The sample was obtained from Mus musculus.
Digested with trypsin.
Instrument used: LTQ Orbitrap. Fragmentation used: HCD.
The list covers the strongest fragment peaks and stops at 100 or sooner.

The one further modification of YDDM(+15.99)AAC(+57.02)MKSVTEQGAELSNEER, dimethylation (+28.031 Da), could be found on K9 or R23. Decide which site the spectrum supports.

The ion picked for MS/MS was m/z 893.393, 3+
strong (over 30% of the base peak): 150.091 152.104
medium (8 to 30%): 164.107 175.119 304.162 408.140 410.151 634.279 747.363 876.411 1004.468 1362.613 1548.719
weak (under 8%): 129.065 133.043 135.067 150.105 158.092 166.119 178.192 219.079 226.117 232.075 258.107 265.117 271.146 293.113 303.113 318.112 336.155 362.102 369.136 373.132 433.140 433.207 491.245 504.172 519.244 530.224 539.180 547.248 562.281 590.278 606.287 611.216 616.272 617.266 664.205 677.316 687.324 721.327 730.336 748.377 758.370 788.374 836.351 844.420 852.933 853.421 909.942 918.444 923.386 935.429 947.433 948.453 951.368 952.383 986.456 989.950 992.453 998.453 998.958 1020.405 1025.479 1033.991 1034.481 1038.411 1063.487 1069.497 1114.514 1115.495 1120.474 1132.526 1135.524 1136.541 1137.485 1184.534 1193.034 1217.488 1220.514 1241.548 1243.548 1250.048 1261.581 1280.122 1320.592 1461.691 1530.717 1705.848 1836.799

Site assignment: K9 (YDDM(+15.99)AAC(+57.02)MK(+28.03)SVTEQGAELSNEER). Judged by y1 at 175.119, y2 at 304.162 and y9 at 1004.468, the fit is to K9 and not to R23.

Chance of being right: 90%
Peak labels: [(175.12, "y1 +R"), (304.16, "y2 +E"), (433.21, "y3 +E"), (547.25, "y4 +N"), (634.28, "y5 +S"), (747.36, "y6 +L"), (876.41, "y7 +E"), (947.43, "y8 +A"), (1004.47, "y9 +G"), (1132.53, "y10 +Q"), (1261.58, "y11 +E"), (1362.61, "y12 +T"), (1461.69, "y13 +V"), (1548.72, "y14 +S"), (852.93, "y15++ +K(+28.03)"), (918.44, "y16++ +M"), (998.45, "y17++ +C(+57.02)"), (1033.99, "y18++ +A"), (1069.50, "y19++ +A"), (158.09, "y1-NH3"), (530.22, "y4-NH3"), (616.27, "y5-H2O"), (730.34, "y6-NH3"), (986.46, "y9-H2O"), (1114.51, "y10-H2O"), (1115.50, "y10-NH3"), (1243.55, "y11-H2O"), (1530.72, "y14-H2O"), (844.42, "y15-NH3++"), (909.94, "y16-NH3++"), (989.95, "y17-NH3++"), (1025.48, "y18-NH3++"), (258.11, "GAE internal"), (303.11, "AAC(+57.02) internal"), (519.24, "AC(+57.02)MK(+28.03) internal"), (133.04, "immonium C(cam)"), (998.96, "y17++ iso1")]